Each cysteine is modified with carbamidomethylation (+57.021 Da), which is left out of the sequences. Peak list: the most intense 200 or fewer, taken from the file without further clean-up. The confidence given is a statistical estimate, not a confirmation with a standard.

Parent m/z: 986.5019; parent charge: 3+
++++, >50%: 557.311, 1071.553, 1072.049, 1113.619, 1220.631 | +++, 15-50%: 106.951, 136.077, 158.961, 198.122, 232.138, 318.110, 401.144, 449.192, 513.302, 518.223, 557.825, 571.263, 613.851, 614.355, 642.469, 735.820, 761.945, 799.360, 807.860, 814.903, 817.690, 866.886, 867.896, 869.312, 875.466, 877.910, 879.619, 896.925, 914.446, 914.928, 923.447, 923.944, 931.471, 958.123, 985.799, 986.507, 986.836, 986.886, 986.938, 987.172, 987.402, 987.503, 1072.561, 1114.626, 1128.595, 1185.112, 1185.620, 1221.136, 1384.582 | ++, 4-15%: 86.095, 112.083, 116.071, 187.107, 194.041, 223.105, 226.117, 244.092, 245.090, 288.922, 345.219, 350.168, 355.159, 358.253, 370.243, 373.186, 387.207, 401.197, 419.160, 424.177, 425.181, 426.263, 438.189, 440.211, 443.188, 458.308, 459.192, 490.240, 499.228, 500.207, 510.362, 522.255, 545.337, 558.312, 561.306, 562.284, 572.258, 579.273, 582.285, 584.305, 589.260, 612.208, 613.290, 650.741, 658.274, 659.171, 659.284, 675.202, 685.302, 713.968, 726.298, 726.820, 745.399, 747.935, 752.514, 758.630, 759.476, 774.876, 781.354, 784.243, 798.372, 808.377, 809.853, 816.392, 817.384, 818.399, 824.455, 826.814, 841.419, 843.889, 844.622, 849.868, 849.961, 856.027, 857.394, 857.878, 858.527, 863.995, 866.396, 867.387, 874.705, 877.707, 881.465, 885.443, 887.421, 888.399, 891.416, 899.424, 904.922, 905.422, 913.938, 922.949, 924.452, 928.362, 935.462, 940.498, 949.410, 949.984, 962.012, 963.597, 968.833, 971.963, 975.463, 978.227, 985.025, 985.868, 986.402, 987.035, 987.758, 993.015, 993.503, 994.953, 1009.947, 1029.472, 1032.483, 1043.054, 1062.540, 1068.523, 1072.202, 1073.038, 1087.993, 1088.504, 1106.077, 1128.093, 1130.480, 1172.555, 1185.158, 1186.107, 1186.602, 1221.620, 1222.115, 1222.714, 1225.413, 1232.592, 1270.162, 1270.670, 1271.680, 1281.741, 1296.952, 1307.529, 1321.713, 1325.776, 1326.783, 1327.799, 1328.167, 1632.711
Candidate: no peptide assigned
Observed mass: 2956.484 Da

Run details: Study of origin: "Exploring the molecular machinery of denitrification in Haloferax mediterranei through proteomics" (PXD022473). Derived from Haloferax mediterranei ATCC 33500. Sample details: strain: R-4 (ATCC 33500); material: membrane fraction (detergent micelles); genotype: wild type; treatment: anaerobic with 50 mM nitrate (denitrifying); time: 6 days anaerobic incubation; medium: 20% salt water with 0.5% yeast extract; extract: Triton X-100 solubilised membrane proteins; method: reversed-phase peptide LC, positive ESI QTOF, Auto MS/MS. Digestion of the proteins employed trypsin. Fragmentation by CID.